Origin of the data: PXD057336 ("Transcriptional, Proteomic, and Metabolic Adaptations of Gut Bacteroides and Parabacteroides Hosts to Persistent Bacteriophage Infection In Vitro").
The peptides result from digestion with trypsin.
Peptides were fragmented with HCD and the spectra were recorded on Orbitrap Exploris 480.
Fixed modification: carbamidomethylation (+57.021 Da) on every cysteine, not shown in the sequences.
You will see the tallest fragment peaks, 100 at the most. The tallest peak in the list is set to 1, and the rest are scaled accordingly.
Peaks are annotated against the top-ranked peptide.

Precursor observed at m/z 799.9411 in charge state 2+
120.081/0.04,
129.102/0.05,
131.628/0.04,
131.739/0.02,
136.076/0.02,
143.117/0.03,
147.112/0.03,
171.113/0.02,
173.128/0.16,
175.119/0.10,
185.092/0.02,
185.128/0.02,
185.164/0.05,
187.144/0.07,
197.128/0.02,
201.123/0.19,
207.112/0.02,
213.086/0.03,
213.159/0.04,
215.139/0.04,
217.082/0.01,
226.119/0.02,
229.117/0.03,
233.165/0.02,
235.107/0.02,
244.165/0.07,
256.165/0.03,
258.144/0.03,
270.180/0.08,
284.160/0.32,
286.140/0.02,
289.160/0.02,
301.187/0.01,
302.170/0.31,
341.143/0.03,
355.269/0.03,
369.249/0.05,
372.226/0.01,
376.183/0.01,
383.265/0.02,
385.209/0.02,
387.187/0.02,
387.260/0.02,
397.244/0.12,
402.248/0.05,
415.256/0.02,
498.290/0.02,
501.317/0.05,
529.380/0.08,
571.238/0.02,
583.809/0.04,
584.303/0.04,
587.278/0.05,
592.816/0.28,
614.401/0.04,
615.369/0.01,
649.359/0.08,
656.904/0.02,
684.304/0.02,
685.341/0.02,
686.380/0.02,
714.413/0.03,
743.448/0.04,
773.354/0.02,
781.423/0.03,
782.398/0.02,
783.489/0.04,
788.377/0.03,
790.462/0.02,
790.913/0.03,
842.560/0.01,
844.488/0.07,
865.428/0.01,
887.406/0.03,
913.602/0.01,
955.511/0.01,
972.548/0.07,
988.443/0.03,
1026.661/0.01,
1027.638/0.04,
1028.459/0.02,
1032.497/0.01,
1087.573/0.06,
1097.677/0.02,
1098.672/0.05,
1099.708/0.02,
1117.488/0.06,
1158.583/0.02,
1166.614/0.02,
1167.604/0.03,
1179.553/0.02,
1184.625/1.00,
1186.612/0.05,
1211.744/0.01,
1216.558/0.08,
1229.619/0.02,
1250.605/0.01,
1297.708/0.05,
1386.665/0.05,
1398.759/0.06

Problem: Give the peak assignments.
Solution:
a2: 173.128
y1: 175.119
int(PD-CO): 185.092
int(IV-CO): 185.164
int(TL-CO): 187.144
int(TL-H2O): 197.128
b2: 201.123
int(PD): 213.086
int(IV): 213.159
int(TL): 215.139
b3-H2O: 284.160
y2: 289.160
b3: 302.170
int(PDQ): 341.143
a4: 387.260
b4-H2O: 397.244
y3: 402.248
b4: 415.256
y4: 501.317
int(PDQTE): 571.238
y10-H2O++: 583.809
y10-NH3++: 584.303
y10++: 592.816
y5: 614.401
y11++: 649.359
y6: 743.448
y7: 844.488
y8-NH3: 955.511
y8: 972.548
y9: 1087.573
y10-H2O: 1166.614
y10-NH3: 1167.604
y10: 1184.625
y11: 1297.708
y12: 1398.759

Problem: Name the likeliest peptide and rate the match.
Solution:
  TVTLPDQTEIVLNR	fairly confident, 85%

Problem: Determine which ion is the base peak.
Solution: The peak at m/z 1184.625 is y10: the last 10 residues (PDQTEIVLNR), charge 1+.

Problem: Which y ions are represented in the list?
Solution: y1, y2, y3, y4, y5, y6, y7, y8, y9, y10, y11 and y12.

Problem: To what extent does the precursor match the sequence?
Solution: m/z calculated: 799.9410. Resulting error: +0.1 ppm.